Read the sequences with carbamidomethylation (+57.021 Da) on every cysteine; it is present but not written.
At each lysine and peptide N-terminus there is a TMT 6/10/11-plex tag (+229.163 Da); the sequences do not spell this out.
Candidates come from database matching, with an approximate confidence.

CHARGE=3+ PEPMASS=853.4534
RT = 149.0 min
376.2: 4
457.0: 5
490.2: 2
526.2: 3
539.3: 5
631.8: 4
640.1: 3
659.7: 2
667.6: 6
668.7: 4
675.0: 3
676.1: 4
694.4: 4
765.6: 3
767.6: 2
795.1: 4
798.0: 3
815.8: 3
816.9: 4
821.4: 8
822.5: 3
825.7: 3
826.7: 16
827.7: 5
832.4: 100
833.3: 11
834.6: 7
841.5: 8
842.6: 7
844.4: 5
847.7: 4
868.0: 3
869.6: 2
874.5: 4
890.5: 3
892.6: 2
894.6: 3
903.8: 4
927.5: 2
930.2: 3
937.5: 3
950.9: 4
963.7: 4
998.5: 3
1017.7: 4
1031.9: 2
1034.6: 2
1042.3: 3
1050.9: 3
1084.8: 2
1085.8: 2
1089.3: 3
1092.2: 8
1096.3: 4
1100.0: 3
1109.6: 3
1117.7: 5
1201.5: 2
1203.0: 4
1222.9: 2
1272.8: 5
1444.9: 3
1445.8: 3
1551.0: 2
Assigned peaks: 539.3 [y2], 376.2 [y1], 694.4 [b4], 894.6 [b6], 1109.6 [b8], 937.5 [y5]
Top candidate: FGFLTVTNLGVENM[Oxidation]NHYK (firm, 99%)
Modifications: oxidation on M14
Formula: C111[13C]8H182N26[15N]2O32S
Calculated mass: 2557.3405 Da
Precursor mass error: -0.8 ppm
Explained intensity: 6%
Bonds covered: 6 of 17
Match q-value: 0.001
Measured neutral mass: 2557.338 Da

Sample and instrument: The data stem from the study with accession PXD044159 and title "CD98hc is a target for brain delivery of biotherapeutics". The sample analysed here came from Homo sapiens. Proteins were proteolysed with trypsin. These are CID spectra acquired on Orbitrap Fusion. Fragment tolerance: 0.5 m/z.